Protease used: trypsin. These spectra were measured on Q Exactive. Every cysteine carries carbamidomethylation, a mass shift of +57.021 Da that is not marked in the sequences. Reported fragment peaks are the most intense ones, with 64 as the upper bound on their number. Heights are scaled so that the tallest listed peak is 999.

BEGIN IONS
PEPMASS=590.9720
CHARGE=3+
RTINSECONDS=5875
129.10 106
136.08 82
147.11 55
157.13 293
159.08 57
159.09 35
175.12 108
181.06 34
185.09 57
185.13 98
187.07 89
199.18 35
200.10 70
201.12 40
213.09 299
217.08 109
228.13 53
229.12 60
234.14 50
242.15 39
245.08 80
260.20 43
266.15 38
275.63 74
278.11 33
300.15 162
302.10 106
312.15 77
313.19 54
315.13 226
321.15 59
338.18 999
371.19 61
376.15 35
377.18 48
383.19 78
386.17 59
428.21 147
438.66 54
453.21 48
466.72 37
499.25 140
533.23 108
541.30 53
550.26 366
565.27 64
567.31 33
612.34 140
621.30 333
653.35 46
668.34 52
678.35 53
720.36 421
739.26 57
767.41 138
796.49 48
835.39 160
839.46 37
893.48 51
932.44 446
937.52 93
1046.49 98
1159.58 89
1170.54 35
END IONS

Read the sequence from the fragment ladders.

Neutral precursor mass: 1769.894 Da, from m/z 590.9720 at charge 3+.

y ions read from the C-terminal end; the starting point is water plus a proton (19.018):
y1 175.12: +156.10 = R
y2 338.18: +163.06 = Y
y3 453.21: +115.03 = D
y4 550.26: +97.05 = P
y5 621.30: +71.04 = A
y6 720.36: +99.06 = V
y7 835.39: +115.03 = D
y8 932.44: +97.05 = P
y9 1046.49: +114.05 = N
y10 1159.58: +113.09 = L/I
From the last y ion up to MH+: 611.32 = an unresolved gap

b series, read from the N-terminus, starting from a proton (1.007):
b2 185.13: +184.12 = tentatively A + L/I, order unknown
b3 300.15: +115.02 = D
b4 371.19: +71.04 = A
b5 499.25: +128.06 = Q
b6 612.34: +113.09 = L/I
b8 839.46: +227.12 = tentatively A + R, or L/I + N, or Q + V, order unknown

What the steps support is [gap 184.12]DAQLLNPDVAPDYR; they leave the rest open. Read L as L or I.

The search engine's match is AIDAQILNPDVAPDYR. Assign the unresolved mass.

184.12: AI, 184.121 by calculation
The peptide's calculated mass is 1769.895 Da.

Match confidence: 0.99
Identified fragments: 175.12 (y(1)) | 338.18 (y(2)) | 453.21 (y(3)) | 550.26 (y(4)) | 275.63 (y(4)++) | 621.30 (y(5)) | 720.36 (y(6)) | 835.39 (y(7)) | 932.44 (y(8)) | 466.72 (y(8)++) | 1046.49 (y(9)) | 1159.58 (y(10)) | 185.13 (b(2)) | 300.15 (b(3)) | 371.19 (b(4)) | 499.25 (b(5)) | 612.34 (b(6)) | 839.46 (b(8)) | 321.15 (y(2)-NH3) | 533.23 (y(4)-NH3) | 157.13 (a(2)) | 159.08 (int DA-CO) | 185.09 (int PD-CO) | 187.07 (int DA) | 200.10 (int AQ) | 201.12 (int ID-CO) | 213.09 (int PD) | 228.13 (int LN) | 229.12 (int ID) | 242.15 (int QI) | 312.15 (int PDV) | 313.19 (int AQI) | 315.13 (int DAQ) | 376.15 (int PDY) | 383.19 (int PDVA) | 428.21 (int IDAQ) | 136.08 (immonium Y)
Further peaks fit a co-eluting peptide: DEGIVNYMIK, charge 2, m/z 591.30; its peaks: 147.11 (y(1)) | 245.08 (b(2)) | 260.20 (y(2)) | 302.10 (b(3)) | 668.34 (y(5)) | 767.41 (y(6)) | 937.52 (y(8))